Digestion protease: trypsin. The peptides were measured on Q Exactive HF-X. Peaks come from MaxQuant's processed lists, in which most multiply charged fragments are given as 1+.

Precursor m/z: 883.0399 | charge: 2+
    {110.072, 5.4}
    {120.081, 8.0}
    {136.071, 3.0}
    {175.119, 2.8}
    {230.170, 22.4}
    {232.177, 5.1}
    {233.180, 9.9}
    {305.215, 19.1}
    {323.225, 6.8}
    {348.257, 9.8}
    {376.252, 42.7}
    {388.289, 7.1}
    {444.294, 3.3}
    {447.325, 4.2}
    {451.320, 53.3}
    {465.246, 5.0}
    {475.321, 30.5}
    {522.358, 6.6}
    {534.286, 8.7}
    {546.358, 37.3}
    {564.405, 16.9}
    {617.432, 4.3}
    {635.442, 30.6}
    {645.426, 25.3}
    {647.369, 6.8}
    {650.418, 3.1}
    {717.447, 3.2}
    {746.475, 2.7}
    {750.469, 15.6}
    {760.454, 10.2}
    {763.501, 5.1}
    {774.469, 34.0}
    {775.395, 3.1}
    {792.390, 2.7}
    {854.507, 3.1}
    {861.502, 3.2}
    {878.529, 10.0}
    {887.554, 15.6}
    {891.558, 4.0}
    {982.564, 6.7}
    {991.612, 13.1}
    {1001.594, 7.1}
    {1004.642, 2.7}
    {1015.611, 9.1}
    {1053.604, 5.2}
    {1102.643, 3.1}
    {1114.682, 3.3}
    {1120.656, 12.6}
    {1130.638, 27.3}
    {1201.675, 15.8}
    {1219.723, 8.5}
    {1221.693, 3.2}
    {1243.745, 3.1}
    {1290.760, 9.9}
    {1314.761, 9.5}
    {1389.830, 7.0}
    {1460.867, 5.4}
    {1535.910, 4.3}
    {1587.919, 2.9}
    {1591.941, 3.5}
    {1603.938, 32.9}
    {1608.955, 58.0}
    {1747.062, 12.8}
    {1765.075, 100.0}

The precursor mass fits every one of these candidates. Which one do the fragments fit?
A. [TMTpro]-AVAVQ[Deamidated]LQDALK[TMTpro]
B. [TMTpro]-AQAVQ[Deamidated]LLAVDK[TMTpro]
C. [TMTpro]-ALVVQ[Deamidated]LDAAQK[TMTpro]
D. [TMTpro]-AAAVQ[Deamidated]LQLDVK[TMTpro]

A, sequence [TMTpro]-AVAVQ[Deamidated]LQDALK[TMTpro]. b and y ions with a match: 20 for A, 4 for B, 5 for C and 4 for D.

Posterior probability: 99%
Peak assignments: 305.22 cleaved tag; 348.26 a1; 376.25 b1; 447.33 a2; 451.32 y1; 475.32 b2; 546.36 b3; 564.41 y2; 617.43 y3-H2O; 635.44 y3; 645.43 b4; 746.48 a5; 750.47 y4; 774.47 b5; 861.50 y5-NH3; 878.53 y5; 887.55 b6; 991.61 y6; 1015.61 b7; 1102.64 y7-H2O; 1120.66 y7; 1130.64 b8; 1201.68 b9; 1219.72 y8; 1290.76 y9; 1314.76 b10; 1389.83 y10; 1765.08 precursor